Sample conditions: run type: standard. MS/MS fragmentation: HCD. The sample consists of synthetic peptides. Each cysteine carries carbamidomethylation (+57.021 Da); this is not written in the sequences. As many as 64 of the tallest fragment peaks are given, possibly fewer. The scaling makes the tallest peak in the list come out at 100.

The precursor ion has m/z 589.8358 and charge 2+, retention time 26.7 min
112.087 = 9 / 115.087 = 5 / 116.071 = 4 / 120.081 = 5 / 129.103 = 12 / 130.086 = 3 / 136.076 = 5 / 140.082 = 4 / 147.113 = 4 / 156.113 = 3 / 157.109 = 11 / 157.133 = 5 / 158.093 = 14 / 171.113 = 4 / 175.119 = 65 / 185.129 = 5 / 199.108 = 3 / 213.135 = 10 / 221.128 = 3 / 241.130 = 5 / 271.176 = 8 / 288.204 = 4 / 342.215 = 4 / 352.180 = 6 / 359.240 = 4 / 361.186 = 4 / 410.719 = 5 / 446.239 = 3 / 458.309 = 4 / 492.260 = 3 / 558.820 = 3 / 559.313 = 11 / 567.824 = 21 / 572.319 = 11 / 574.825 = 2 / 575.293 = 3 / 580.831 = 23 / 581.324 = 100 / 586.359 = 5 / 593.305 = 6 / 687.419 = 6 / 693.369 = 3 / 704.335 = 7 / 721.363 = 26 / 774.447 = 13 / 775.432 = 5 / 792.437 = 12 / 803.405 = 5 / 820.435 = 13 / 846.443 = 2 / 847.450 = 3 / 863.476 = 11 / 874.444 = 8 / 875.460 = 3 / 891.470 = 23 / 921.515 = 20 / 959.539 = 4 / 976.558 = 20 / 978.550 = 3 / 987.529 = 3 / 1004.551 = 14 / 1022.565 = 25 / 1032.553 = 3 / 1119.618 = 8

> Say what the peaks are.
175.119 = y1, 288.204 = y2, 359.240 = y3, 458.309 = y4, 687.419 = y6, 774.447 = y7, 921.515 = y8, 1022.565 = y9, 492.260 = b4, 593.305 = b5, 721.363 = b6, 361.186 = b6(2+), 820.435 = b7, 410.719 = b7(2+), 891.470 = b8, 446.239 = b8(2+), 1004.551 = b9, 157.109 = y1-18, 158.093 = y1-17, 271.176 = y2-17, 342.215 = y3-17, 241.130 = b2-17, 575.293 = b5-18, 704.335 = b6-17, 352.180 = b6-18(2+), 803.405 = b7-17, 874.444 = b8-17, 987.529 = b9-17, 693.369 = a6, 792.437 = a7, 863.476 = a8, 976.558 = a9, 580.831 = precursor-18(2+), 581.324 = precursor-17(2+), 157.133 = int(AL-28), 171.113 = int(VA), 185.129 = int(AL), 112.087 = Imm-R-17, 120.081 = Imm-F

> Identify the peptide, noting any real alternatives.
RTFSTQVALR
Reliability: very high, 99%